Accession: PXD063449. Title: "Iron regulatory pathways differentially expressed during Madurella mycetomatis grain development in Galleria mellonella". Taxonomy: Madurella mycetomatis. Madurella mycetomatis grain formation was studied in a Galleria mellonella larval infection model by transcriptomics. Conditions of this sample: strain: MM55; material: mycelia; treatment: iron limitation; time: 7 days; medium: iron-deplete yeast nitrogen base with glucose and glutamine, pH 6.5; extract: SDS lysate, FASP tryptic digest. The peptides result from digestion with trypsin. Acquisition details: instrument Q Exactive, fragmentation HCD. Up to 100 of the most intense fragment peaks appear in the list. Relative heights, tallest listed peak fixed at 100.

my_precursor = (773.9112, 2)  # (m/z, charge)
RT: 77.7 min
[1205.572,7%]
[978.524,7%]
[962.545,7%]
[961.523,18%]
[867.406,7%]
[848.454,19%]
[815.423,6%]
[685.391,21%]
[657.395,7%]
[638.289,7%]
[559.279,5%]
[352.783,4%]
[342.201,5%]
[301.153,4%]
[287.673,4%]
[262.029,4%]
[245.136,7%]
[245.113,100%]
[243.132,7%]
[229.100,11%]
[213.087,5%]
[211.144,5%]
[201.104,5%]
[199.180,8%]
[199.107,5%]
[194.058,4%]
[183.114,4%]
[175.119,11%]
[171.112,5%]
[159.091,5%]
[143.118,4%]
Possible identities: {"KGDTVAIYLPMIPE": "85%"}
PTMs: none; Elemental formula: C71H115N15O21S; Intensity explained: 62%; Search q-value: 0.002; Protein: Acetyl-coenzyme A synthetase (MMYC01_200730, A0A175WGR3); Location: 139-152; Species: Madurella mycetomatis; Observed mass: 1545.808 Da; Order not shown by the fragments: K1-D3, T4-I7, P10-I12, P13-E14
Annotated peaks: 245.113 is y2 | 685.391 is b7 | 848.454 is b8 | 961.523 is b9 | 229.100 is int(PM) | 657.395 is a7 | 171.112 is int(VA) | 211.144 is int(LP) | 201.104 is int(PM-CO) | 301.153 is b3 | 143.118 is int(VA-CO)